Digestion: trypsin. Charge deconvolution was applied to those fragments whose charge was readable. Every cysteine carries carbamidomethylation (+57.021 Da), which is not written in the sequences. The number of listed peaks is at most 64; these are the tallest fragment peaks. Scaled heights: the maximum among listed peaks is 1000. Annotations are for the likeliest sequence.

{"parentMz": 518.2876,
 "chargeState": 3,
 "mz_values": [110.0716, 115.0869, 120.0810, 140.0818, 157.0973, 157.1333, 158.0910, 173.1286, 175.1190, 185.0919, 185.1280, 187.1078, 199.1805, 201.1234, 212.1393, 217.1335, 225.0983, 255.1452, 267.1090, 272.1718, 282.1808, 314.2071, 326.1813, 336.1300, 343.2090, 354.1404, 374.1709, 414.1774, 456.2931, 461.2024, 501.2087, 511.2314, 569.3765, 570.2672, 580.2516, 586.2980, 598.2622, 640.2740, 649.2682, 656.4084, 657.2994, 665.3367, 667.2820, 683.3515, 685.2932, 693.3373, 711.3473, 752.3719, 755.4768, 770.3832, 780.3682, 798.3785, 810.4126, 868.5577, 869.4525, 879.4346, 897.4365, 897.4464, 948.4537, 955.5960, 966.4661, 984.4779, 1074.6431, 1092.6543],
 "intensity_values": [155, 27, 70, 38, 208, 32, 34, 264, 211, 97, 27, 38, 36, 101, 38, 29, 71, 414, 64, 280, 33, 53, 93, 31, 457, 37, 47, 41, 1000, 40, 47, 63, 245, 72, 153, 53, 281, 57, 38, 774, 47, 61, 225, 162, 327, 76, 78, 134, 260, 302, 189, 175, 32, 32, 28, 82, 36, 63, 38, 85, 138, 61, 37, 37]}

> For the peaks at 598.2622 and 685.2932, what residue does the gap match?
It works out to 87.0310, which fits serine (S) (residue mass 87.0320).

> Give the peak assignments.
175.1190,y1
272.1718,y2
343.2090,y3
456.2931,y4
569.3765,y5
656.4084,y6
755.4768,y7
868.5577,y8
955.5960,y9
1092.6543,y10
185.0919,b2
461.2024,b4
598.2622,b5
685.2932,b6
798.3785,b7
897.4464,b8
984.4779,b9
158.0910,y1-NH3
255.1452,y2-NH3
326.1813,y3-NH3
1074.6431,y10-H2O
580.2516,b5-H2O
667.2820,b6-H2O
780.3682,b7-H2O
879.4346,b8-H2O
966.4661,b9-H2O
157.0973,a2
570.2672,a5
657.2994,a6
770.3832,a7
869.4525,a8
157.1333,int LA-CO
173.1286,int SI-CO
185.1280,int LA
187.1078,int VS
201.1234,int SI
225.0983,int HS
267.1090,int EH
282.1808,int LAP
314.2071,int SIL
336.1300,int EHS-H2O
354.1404,int EHS
374.1709,int PFE
414.1774,int FEH
501.2087,int FEHS
511.2314,int PFEH
711.3473,int PFEHSI
110.0716,imm. H
120.0810,imm. F

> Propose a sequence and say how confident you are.
1) SPFEHSIVSILAPR (99%)

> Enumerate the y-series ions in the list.
y1, y2, y3, y4, y5, y6, y7, y8, y9 and y10.

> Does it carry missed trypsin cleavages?
The peptide contains none.

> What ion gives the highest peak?
m/z 456.2931 corresponds to y4, i.e. the last 4 residues (LAPR), charge 1+.